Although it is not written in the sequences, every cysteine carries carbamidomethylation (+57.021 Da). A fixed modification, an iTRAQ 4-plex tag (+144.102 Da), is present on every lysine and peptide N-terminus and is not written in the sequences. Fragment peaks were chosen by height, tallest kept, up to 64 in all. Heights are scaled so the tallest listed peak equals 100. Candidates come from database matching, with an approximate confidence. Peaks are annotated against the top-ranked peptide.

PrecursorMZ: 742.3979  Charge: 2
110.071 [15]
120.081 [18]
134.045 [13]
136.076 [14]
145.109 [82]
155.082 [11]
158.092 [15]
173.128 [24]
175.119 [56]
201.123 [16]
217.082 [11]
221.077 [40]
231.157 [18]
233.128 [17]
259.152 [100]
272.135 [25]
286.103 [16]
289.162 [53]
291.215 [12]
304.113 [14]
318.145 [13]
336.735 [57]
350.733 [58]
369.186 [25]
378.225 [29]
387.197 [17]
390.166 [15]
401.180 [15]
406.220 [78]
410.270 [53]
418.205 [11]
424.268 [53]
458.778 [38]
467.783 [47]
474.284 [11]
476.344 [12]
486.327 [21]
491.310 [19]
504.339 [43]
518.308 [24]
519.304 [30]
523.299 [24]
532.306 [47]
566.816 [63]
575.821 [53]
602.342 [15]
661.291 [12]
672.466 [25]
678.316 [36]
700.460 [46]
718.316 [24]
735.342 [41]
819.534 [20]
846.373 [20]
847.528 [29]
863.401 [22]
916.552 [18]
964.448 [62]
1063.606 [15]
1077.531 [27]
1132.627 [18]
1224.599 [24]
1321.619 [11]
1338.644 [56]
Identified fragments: 134.05 y1, 221.08 y2, 504.34 b2, 700.46 b4, 847.53 b5, 424.27 b5 2+, 467.78 b6 2+, 1063.61 b7, 532.31 b7 2+, 575.82 b8 2+, 486.33 b2-H2O, 916.55 b6-H2O, 458.78 b6-H2O 2+, 523.30 b7-H2O 2+, 1132.63 b8-H2O, 566.82 b8-H2O 2+, 476.34 a2, 672.47 a4, 819.53 a5, 286.10 int SES-H2O, 304.11 int SES, 120.08 immonium F, 145.11 tag ion
Sequences that fit:
* SKPVFSESLSD	high
Modified residues: only the fixed ones
Elemental formula: C60[13C]6H106N14[15N]2O22
Theoretical neutral mass: 1482.7810 Da
Error: +0.2 ppm
Bonds covered: 8 of 10
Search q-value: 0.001
Protein's organism: Mus musculus
Measured neutral mass: 1482.781 Da
Stretches of unproven order: S1-K2, P3-V4

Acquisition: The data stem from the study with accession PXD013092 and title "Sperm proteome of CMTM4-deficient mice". Sample organism: Mus musculus. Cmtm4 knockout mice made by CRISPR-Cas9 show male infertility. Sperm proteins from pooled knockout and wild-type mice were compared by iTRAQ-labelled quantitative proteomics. Experimental condition: material: sperm; itraq mix: Cmtm4 knockout and wild type. Cleavage enzyme: trypsin. Mass spectrometer: Q Exactive.